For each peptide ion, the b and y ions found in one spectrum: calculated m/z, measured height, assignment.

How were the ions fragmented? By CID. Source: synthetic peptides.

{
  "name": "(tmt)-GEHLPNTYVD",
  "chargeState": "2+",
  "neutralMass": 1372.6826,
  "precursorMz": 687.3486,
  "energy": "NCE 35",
  "msms": [[416.234,20,"b2"],[439.240,60,"b6^2"],[479.735,10,"y8^2"],[489.764,100,"b7^2"],[544.256,10,"y9^2"],[553.293,140,"b3"],[571.296,490,"b8^2"],[620.830,999,"b9^2"],[666.377,649,"b4"],[708.320,230,"y6"],[763.430,10,"b5"],[821.404,50,"y7"],[877.473,40,"b6"],[978.521,30,"b7"],[1141.584,20,"b8"]]
}

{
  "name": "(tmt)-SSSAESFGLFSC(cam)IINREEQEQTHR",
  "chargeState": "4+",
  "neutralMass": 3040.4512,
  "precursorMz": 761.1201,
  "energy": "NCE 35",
  "msms": [[317.202,10,"b1"],[404.234,10,"b2"],[413.226,30,"y3"],[464.218,10,"y7^2"],[528.739,10,"y8^2"],[541.284,40,"y4"],[562.303,110,"b4"],[571.609,30,"y13^3"],[600.620,50,"y14^3"],[606.789,50,"y9^2"],[649.643,220,"y15^3"],[663.811,160,"y10^2"],[670.327,50,"y5"],[687.337,160,"y16^3"],[691.346,220,"b5"],[706.345,230,"y17^3"],[720.353,230,"y11^2"],[755.367,10,"y18^3"],[776.895,150,"y12^2"],[778.378,260,"b6"],[784.378,80,"y19^3"],[798.385,60,"y6"],[827.392,30,"y20^3"],[856.910,340,"y13^2"],[900.426,909,"y14^2"],[909.093,20,"y23^3"],[925.446,80,"b7"],[927.428,50,"y7"],[956.454,70,"b23^3"],[973.961,999,"y15^2"],[982.468,360,"b8"],[993.501,20,"b16^2"],[1030.503,220,"y16^2"],[1056.470,10,"y8"],[1058.023,40,"b17^2"],[1059.013,679,"y17^2"],[1095.552,180,"b9"],[1122.544,90,"b18^2"],[1132.547,80,"y18^2"],[1176.063,70,"y19^2"],[1242.620,30,"b10"],[1251.094,20,"b20^2"],[1365.648,10,"b22^2"]]
}

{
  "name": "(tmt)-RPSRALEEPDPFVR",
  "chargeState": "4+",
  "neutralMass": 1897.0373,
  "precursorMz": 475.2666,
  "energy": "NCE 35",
  "msms": [[175.119,10,"y1"],[259.658,30,"y4^2"],[347.212,70,"b7^3"],[390.226,230,"b8^3"],[421.256,20,"y3"],[422.577,40,"b9^3"],[455.793,20,"b6^2"],[460.919,999,"b10^3"],[493.270,20,"b11^3"],[518.309,310,"y4"],[520.314,30,"b7^2"],[542.293,20,"b12^3"],[575.316,10,"b13^3"],[584.835,30,"b8^2"],[690.875,60,"b10^2"],[730.388,30,"y6"],[812.936,20,"b12^2"]]
}

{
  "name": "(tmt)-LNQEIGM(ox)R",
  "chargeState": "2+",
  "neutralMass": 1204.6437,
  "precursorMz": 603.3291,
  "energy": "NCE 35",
  "msms": [[175.119,30,"y1"],[343.254,160,"b1"],[379.176,20,"y3"],[457.297,80,"b2"],[492.260,370,"y4"],[585.356,150,"b3"],[621.302,20,"y5"],[714.398,999,"b4"],[749.361,30,"y6"],[827.482,390,"b5"],[863.404,140,"y7"],[884.504,160,"b6"],[1031.539,80,"b7"]]
}

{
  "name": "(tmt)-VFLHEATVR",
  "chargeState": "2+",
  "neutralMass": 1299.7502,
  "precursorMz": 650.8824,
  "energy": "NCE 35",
  "msms": [[274.187,32,"y2"],[288.161,11,"y5^2"],[329.239,400,"b1"],[356.690,21,"y6^2"],[363.729,137,"b4^2"],[375.235,42,"y3"],[428.250,326,"b5^2"],[446.272,683,"y4"],[463.768,294,"b6^2"],[476.307,389,"b2"],[486.767,53,"y8^2"],[514.292,158,"b7^2"],[563.827,84,"b8^2"],[575.315,189,"y5"],[589.391,473,"b3"],[712.374,431,"y6"],[726.450,326,"b4"],[825.458,305,"y7"],[855.493,610,"b5"],[926.530,158,"b6"],[972.526,999,"y8"],[1027.577,95,"b7"],[1126.646,137,"b8"]]
}

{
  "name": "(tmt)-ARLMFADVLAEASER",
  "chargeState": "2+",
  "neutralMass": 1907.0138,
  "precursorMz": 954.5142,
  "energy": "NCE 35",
  "msms": [[301.207,20,"b1"],[457.308,30,"b2"],[462.231,160,"y4"],[517.786,120,"b7^2"],[567.321,50,"b8^2"],[570.393,10,"b3"],[591.273,20,"y5"],[623.863,90,"b9^2"],[659.381,100,"b10^2"],[662.310,20,"y6"],[701.433,20,"b4"],[723.902,110,"b11^2"],[759.421,80,"b12^2"],[775.394,40,"y7"],[802.937,20,"b13^2"],[804.414,30,"y14^2"],[848.501,30,"b5"],[867.458,80,"b14^2"],[874.463,949,"y8"],[919.539,50,"b6"],[989.490,50,"y9"],[1034.565,999,"b7"],[1060.527,50,"y10"],[1133.634,50,"b8"],[1207.595,50,"y11"],[1246.718,60,"b9"],[1317.755,50,"b10"],[1338.636,60,"y12"],[1446.798,180,"b11"],[1451.720,110,"y13"],[1517.835,40,"b12"],[1604.867,10,"b13"],[1607.821,20,"y14"],[1733.909,150,"b14"]]
}

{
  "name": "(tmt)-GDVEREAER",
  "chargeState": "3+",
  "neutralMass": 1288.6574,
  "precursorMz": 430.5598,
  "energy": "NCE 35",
  "msms": [[175.119,200,"y1"],[287.192,30,"b1"],[304.162,50,"y2"],[330.675,380,"y5^2"],[375.199,130,"y3"],[393.719,140,"b5^2"],[395.196,90,"y6^2"],[402.219,879,"b2"],[444.730,999,"y7^2"],[458.240,60,"b6^2"],[493.759,160,"b7^2"],[501.287,150,"b3"],[502.244,80,"y8^2"],[504.241,140,"y4"],[558.280,819,"b8^2"],[630.330,170,"b4"],[660.342,10,"y5"]]
}

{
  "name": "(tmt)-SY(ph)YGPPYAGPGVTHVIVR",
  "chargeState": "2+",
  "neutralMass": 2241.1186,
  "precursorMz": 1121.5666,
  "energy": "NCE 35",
  "msms": [[387.271,70,"y3"],[486.340,70,"y4"],[489.298,10,"y9^2"],[517.809,20,"y10^2"],[560.232,80,"b2"],[623.399,140,"y5"],[683.385,30,"y13^2"],[723.295,290,"b3"],[724.446,320,"y6"],[731.912,50,"y14^2"],[760.423,40,"y15^2"],[780.317,579,"b4"],[823.515,90,"y7"],[841.954,10,"y16^2"],[877.369,60,"b5"],[878.900,80,"b14^2"],[880.536,70,"y8"],[928.435,100,"b15^2"],[963.469,30,"y17^2"],[974.422,50,"b6"],[977.589,470,"y9"],[984.977,70,"b16^2"],[1034.511,50,"b17^2"],[1034.611,999,"y10"],[1105.648,360,"y11"],[1137.486,240,"b7"],[1208.523,470,"b8"],[1265.544,290,"b9"],[1268.711,70,"y12"],[1362.597,20,"b10"],[1365.764,140,"y13"],[1419.618,60,"b11"],[1462.817,420,"y14"],[1518.687,130,"b12"],[1519.838,370,"y15"],[1619.734,10,"b13"],[1682.901,110,"y16"],[1756.793,20,"b14"],[1855.862,90,"b15"],[1925.931,20,"y17"],[1968.946,60,"b16"]]
}